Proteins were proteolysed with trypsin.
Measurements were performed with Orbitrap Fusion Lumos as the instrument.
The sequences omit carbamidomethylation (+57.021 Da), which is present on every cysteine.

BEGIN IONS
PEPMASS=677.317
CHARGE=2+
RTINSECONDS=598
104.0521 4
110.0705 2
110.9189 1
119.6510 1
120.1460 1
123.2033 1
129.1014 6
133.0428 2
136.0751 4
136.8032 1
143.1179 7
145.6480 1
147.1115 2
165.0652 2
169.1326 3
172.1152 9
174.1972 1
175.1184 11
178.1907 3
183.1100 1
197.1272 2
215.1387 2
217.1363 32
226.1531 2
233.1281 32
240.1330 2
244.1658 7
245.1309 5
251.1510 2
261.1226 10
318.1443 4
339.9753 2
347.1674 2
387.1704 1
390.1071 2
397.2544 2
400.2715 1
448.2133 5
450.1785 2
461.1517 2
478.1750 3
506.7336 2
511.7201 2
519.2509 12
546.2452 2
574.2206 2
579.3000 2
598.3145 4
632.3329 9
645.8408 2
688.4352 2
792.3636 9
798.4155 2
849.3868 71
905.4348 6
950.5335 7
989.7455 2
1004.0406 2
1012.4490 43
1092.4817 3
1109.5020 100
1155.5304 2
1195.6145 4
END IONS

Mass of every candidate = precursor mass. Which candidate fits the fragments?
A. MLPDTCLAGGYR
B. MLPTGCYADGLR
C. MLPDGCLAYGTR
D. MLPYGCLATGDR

Answer D: MLPYGCLATGDR. In terms of matched b and y ions, the counts are 5 for A, 5 for B, 5 for C and 11 for D.

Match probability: 0.99
Peaks accounted for: 175.12 y1 | 347.17 y3 | 448.21 y4 | 519.25 y5 | 632.33 y6 | 792.36 y7 | 849.39 y8 | 1012.45 y9 | 506.73 y9^2+ | 1109.50 y10 | 245.13 b2 | 1092.48 y10-NH3 | 546.25 y10-H2O^2+ | 217.14 a2 | 233.13 internal PY-CO | 261.12 internal PY | 318.14 internal PYG | 478.18 internal PYGC | 104.05 imm(M) | 133.04 imm(C(cam)) | 136.08 imm(Y)